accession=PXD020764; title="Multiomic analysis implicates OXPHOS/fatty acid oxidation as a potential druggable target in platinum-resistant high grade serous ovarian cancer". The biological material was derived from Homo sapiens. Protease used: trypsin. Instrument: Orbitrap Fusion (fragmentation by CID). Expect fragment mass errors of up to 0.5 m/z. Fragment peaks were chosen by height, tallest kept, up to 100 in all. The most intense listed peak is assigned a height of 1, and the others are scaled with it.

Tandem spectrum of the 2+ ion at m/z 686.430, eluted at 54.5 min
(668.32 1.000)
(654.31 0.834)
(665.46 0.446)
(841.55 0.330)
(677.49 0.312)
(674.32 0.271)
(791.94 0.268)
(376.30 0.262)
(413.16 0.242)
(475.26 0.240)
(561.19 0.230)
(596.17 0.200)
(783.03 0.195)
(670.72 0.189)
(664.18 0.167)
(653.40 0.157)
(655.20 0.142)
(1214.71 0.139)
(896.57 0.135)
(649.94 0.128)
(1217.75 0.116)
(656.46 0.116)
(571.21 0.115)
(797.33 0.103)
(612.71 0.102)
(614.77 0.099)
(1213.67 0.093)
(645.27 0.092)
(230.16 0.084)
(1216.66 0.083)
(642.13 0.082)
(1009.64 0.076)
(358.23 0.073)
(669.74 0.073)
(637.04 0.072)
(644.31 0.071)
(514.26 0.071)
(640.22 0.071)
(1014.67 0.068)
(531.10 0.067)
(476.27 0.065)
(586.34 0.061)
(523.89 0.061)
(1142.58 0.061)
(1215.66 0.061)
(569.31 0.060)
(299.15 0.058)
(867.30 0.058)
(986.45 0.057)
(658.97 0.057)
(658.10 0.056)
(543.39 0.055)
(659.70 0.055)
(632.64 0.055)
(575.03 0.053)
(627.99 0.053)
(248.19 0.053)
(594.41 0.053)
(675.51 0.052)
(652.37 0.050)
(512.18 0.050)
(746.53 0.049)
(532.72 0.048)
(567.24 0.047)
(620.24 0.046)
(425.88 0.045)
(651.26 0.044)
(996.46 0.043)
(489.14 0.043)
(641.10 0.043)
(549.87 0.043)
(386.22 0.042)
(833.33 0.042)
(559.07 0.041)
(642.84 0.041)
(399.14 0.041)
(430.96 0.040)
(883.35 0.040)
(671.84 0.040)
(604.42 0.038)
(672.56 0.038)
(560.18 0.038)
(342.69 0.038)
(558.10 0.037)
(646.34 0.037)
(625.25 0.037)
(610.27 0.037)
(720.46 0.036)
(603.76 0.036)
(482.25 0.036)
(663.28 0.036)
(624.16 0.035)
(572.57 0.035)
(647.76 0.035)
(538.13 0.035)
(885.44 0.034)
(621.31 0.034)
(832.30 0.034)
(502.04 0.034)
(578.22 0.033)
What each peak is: 358.23 -> a2+ | 386.22 -> b2+ | 514.26 -> b3+ | 656.46 -> a4+ | 677.49 -> parent-H2O++ | 797.33 -> b5+ | 841.55 -> y7-NH3+ | 896.57 -> b6+ | 1009.64 -> b7+
Best candidate: [+229.1629]-GVQK[+42.0106]LVLTSR
Certainty: 90%
Also possible: none in contention
Modifications: a TMT 6/10/11-plex tag on the N-terminus and acetylation on K4
Molecular formula: C58[13C]4H111N16[15N]O17
Explained intensity: 12%
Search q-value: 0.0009
Protein: Fatty acid synthase (FASN, P49327)
Protein positions: 1908-1917
Species: Homo sapiens
Stretches of unproven order: G1-V2, K4-L5, T8-R10